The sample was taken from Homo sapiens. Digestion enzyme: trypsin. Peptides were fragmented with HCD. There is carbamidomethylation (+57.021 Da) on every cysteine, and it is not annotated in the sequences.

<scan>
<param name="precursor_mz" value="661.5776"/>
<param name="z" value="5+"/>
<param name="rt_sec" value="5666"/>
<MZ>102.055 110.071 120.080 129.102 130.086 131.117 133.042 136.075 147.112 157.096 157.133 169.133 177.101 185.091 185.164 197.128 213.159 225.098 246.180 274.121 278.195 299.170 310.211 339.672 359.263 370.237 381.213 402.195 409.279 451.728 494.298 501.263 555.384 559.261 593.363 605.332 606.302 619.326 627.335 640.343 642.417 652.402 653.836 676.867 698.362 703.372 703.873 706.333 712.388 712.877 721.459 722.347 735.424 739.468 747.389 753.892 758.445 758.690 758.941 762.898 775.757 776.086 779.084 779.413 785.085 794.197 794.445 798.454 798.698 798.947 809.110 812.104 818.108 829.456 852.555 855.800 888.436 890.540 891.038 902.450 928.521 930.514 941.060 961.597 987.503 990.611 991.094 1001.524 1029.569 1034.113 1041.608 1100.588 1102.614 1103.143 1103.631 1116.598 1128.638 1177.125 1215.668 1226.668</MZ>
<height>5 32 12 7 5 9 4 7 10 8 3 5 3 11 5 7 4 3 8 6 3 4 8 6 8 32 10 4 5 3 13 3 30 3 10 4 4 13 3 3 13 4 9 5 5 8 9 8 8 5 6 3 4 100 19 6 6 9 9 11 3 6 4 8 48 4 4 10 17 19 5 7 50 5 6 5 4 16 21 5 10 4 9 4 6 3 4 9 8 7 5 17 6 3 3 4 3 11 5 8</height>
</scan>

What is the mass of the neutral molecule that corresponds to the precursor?
Subtract 1.00728 from the m/z and multiply the result by 5: 3302.852 Da.

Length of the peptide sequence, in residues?
Length: 29 residues.

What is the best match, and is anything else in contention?
LCERFPVVVHSVTPSLRDFLVIPSPVLVK
Reliability: high, 99%
Other candidates: none in contention

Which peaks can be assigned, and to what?
102.055 [imm(E)]; 110.071 [imm(H)]; 120.080 [imm(F)]; 129.102 [y1-18]; 130.086 [y1-17]; 133.042 [imm(C(cam))]; 147.112 [y1]; 157.096 [int PS-28]; 169.133 [int PV-28]; 185.091 [int PS]; 185.164 [int LV-28]; 197.128 [int PV]; 213.159 [int LV]; 225.098 [int HS]; 246.180 [y2]; 274.121 [b2]; 278.195 [y5(2+)]; 310.211 [int VIP]; 359.263 [y3]; 370.237 [y7(2+)]; 381.213 [int PSPV]; 402.195 [b6(2+)]; 409.279 [int PVLV]; 451.728 [b7(2+)]; 494.298 [int PSPVL]; 501.263 [b8(2+)]; 555.384 [y5]; 559.261 [b4]; 593.363 [int PSPVLV]; 619.326 [b10(2+)]; 642.417 [y6]; 653.836 [b11-18(2+)]; 698.362 [b18(3+)]; 703.372 [b12-18(2+)]; 703.873 [b12-18(2+) isotope]; 706.333 [b5]; 721.459 [y7-18]; 735.424 [y20(3+)]; 739.468 [y7]; 747.389 [b19(3+)]; 753.892 [b13-18(2+)]; 762.898 [b13(2+)]; 785.085 [b20(3+)]; 818.108 [b21(3+)]; 852.555 [y8]; 855.800 [b22(3+)]; 890.540 [y16(2+)]; 891.038 [y16(2+) isotope]; 902.450 [b7]; 941.060 [y17(2+)]; 1001.524 [b8]; 1034.113 [y19(2+)]; 1100.588 [b9]; 1177.125 [b20(2+)]; 1226.668 [b21(2+)]

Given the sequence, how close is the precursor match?
Theory gives m/z 661.5788; the error is then -1.8 ppm.